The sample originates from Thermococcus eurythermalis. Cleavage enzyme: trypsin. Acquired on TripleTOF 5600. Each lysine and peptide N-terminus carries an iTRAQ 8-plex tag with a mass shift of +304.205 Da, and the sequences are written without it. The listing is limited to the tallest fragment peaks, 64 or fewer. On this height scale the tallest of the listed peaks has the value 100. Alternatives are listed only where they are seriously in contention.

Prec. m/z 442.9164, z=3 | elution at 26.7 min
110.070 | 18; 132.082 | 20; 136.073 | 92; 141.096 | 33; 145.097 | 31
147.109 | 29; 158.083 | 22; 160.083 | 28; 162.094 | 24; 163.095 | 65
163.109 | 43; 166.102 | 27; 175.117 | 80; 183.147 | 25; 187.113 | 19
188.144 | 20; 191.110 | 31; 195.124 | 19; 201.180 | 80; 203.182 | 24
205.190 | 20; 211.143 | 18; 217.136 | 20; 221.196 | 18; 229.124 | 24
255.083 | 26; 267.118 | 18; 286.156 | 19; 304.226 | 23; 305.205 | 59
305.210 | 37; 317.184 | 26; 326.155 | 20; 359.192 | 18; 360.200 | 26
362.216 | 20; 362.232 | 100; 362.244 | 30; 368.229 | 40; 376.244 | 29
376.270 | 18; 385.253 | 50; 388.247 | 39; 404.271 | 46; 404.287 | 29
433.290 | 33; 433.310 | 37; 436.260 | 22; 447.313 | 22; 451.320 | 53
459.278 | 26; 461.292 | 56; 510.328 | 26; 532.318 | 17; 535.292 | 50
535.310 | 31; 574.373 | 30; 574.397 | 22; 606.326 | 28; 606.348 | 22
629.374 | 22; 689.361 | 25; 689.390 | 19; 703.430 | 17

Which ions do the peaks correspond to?
175.117 = y1 +R, 360.200 = y3 +GQ, 606.326 = y5 +FV, 362.232 = b1 +G, 461.292 = b2 +V, 574.397 = b3 +L, 286.156 = y2-NH3, 433.310 = a2, 305.210 = tag ion

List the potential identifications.
GVLM(ox)FVGQR
Confidence: strong